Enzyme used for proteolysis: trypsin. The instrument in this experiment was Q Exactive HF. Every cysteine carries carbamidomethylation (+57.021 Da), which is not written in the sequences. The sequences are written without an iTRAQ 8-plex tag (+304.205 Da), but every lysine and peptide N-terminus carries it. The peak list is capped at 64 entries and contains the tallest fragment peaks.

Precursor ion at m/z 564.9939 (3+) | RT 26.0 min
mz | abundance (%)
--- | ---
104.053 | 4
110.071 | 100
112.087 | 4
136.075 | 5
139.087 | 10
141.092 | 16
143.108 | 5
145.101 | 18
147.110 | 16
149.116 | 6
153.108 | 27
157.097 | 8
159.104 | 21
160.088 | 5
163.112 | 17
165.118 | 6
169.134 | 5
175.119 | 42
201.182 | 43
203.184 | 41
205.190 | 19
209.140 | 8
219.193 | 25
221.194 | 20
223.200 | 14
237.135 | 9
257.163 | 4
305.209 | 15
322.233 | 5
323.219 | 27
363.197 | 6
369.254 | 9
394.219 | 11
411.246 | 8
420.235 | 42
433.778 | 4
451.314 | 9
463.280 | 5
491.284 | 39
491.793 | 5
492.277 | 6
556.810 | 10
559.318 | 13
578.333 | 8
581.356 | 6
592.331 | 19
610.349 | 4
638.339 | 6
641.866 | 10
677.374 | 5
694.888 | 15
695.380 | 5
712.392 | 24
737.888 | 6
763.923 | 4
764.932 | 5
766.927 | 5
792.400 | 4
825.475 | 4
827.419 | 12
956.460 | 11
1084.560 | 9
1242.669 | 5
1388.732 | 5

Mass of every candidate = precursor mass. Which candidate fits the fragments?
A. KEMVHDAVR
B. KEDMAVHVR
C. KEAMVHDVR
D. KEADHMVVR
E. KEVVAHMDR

B, KEDMAVHVR. Match counts for b and y ions: 5 for A, 11 for B, 5 for C, 5 for D and 5 for E.

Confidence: 99%
Annotated peaks: 110.07 Imm-H; 175.12 y1; 712.39 y6; 592.33 b5²⁺; 559.32 p-NH3³⁺; 827.42 y7; 394.22 y3-NH3; 956.46 y8; 641.87 b6²⁺; 556.81 b4²⁺; 369.25 b1²⁺; 411.25 y3; 581.36 y5; 112.09 Imm-R-NH3; 257.16 y2-NH3; 433.78 b2²⁺; 104.05 Imm-M